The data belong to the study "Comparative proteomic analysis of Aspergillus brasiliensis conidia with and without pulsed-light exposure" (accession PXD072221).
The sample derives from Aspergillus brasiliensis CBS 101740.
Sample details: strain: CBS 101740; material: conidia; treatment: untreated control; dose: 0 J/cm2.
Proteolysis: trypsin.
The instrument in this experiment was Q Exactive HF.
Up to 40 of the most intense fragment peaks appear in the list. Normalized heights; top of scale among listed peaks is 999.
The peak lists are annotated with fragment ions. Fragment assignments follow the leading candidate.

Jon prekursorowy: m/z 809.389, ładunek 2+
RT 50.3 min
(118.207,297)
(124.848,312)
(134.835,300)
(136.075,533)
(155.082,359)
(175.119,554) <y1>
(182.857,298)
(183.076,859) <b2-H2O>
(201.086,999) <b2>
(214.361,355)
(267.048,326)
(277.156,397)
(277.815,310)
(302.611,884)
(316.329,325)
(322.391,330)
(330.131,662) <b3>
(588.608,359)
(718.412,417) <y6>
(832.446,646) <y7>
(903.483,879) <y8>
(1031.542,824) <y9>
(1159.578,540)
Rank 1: (ac)-SAEEQQANTSLLER
Certainty: secure, 99%
Molecular formula: C65H108N20O28
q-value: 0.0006
Order taken from the database: S1-A2, E4-Q5, T9-E13